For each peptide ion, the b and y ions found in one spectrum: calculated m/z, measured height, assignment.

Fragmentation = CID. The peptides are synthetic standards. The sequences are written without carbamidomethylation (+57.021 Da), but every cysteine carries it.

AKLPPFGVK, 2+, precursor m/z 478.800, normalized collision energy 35
(147.1128, 1) "y_1"
(200.1394, 30) "b_2"
(246.1812, 1) "y_2"
(254.1681, 1) "b_5++"
(274.1656, 1) "y_5++"
(303.2027, 1) "y_3"
(313.2234, 29) "b_3"
(322.6920, 1) "y_6++"
(356.2130, 1) "b_7++"
(379.2340, 1) "y_7++"
(405.7473, 1) "b_8++"
(410.2762, 1) "b_4"
(443.2815, 2) "y_8++"
(450.2711, 1) "y_4"
(507.3289, 1) "b_5"
(547.3239, 2) "y_5"
(644.3766, 100) "y_6"
(654.3973, 1) "b_6"
(711.4188, 1) "b_7"
(757.4607, 66) "y_7"
(810.4872, 3) "b_8"
(885.5557, 1) "y_8"

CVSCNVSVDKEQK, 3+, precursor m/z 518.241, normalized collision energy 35
(147.1128, 1) "y_1"
(202.6106, 1) "y_3++"
(260.1064, 8) "b_2"
(266.6581, 2) "y_4++"
(275.1714, 5) "y_2"
(324.1716, 1) "y_5++"
(347.1384, 2) "b_3"
(373.7058, 2) "y_6++"
(404.2140, 2) "y_3"
(417.2218, 6) "y_7++"
(466.7560, 2) "y_8++"
(507.1690, 6) "b_4"
(523.7775, 2) "y_9++"
(532.3090, 2) "y_4"
(575.2550, 1) "b_10++"
(603.7928, 6) "y_10++"
(621.2119, 4) "b_5"
(639.7763, 6) "b_11++"
(647.3088, 100) "y_11++"
(647.3359, 100) "y_5"
(696.8430, 6) "y_12++"
(720.2803, 2) "b_6"
(746.4043, 4) "y_6"
(807.3124, 1) "b_7"
(833.4363, 10) "y_7"
(906.3808, 1) "b_8"
(932.5048, 1) "y_8"
(1021.4077, 1) "b_9"
(1046.5476, 1) "y_9"
(1149.5027, 1) "b_10"
(1278.5453, 1) "b_11"

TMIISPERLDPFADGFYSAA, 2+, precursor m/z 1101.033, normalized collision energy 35
(346.1795, 3) "b_3"
(411.1874, 7) "y_4"
(459.2636, 4) "b_4"
(546.2956, 4) "b_5"
(558.2559, 2) "y_5"
(578.8052, 1) "b_10++"
(615.2773, 3) "y_6"
(627.3315, 1) "b_11++"
(643.3484, 1) "b_6"
(715.3409, 1) "y_13++"
(730.3043, 6) "y_7"
(736.3843, 1) "b_13++"
(772.3909, 4) "b_7"
(793.8978, 2) "b_14++"
(801.3414, 9) "y_8"
(822.4085, 3) "b_15++"
(828.3887, 4) "y_15++"
(871.9047, 6) "y_16++"
(928.4467, 14) "y_17++"
(928.4921, 14) "b_8"
(948.4098, 3) "y_9"
(984.9887, 7) "y_18++"
(1041.5762, 32) "b_9"
(1045.4625, 77) "y_10"
(1050.5089, 2) "y_19++"
(1156.6030, 100) "b_10"
(1160.4895, 11) "y_11"
(1253.6559, 2) "b_11"
(1273.5735, 3) "y_12"
(1400.7242, 22) "b_12"
(1429.6747, 6) "y_13"
(1471.7614, 32) "b_13"
(1558.7173, 2) "y_14"
(1586.7883, 21) "b_14"
(1643.8098, 5) "b_15"
(1655.7700, 21) "y_15"
(1742.8020, 20) "y_16"
(1790.8782, 20) "b_16"
(1855.8861, 3) "y_17"